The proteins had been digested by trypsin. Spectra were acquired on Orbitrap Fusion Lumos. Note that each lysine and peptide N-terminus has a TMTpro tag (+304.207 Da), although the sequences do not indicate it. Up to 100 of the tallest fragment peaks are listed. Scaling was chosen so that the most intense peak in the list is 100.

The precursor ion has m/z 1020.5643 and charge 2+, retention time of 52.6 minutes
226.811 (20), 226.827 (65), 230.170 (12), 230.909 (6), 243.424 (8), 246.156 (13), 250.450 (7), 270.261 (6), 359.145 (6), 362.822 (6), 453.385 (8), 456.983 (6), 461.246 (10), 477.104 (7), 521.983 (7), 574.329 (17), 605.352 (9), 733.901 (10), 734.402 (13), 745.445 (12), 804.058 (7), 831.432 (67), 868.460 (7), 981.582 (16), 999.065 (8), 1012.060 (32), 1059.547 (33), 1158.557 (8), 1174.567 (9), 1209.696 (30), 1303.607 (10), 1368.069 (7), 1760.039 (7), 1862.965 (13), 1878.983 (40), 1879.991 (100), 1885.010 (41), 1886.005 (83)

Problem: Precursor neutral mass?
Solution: 2039.114 Da = 2 × (m/z − 1.00728).

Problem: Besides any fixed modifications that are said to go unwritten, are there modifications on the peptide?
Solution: No, none to report.

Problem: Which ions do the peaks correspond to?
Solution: 246.156: y(2) +AR, 461.246: y(4) +TN, 574.329: y(5) +I, 831.432: y(7) +QE, 1059.547: y(9) +ID, 1174.567: y(10) +D, 1303.607: y(11) +E, 981.582: b(3) +KED, 1209.696: b(5) +ID, 733.901: b(7)(2+) +QE, 1012.060: parent-NH3(2+), 734.402: b(7)(2+) iso1

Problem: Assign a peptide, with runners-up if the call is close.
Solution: KEDIDQEITNAR, 0.99

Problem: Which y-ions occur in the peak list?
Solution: y2, y4, y5, y7, y9, y10 and y11.

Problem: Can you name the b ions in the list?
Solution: b3, b5 and b7.